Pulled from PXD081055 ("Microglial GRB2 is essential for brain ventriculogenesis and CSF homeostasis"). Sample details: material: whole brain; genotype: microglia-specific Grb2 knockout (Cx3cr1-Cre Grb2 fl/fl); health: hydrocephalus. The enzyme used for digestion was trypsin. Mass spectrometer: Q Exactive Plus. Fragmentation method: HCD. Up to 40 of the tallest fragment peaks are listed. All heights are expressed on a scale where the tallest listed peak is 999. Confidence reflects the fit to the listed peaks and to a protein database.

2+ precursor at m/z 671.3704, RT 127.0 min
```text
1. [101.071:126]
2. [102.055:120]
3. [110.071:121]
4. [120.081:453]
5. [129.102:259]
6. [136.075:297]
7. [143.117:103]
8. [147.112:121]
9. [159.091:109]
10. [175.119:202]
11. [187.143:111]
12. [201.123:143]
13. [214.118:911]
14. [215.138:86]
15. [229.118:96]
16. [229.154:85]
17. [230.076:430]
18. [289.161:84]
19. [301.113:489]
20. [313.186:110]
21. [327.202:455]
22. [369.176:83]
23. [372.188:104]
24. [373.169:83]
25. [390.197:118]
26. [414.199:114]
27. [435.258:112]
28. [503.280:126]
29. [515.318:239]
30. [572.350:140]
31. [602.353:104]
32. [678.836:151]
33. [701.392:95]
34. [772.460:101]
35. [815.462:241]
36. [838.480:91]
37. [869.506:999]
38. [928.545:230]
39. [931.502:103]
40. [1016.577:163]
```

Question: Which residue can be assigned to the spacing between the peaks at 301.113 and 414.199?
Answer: The residue mass of leucine or isoleucine (L/I) is 113.084, which matches the gap of 113.086.

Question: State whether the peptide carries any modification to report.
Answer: Negative.

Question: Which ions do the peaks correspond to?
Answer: 101.071 Q immonium, 129.102 y1-H2O, 147.112 y1, 230.076 b2, 301.113 b3, 313.186 internal LAQ, 372.188 y3-H2O, 373.169 y3-NH3, 390.197 y3, 414.199 b4, 503.280 y4, 815.462 y7, 928.545 y8

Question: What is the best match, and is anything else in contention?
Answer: DNALLAQLIQDK
How sure: near certain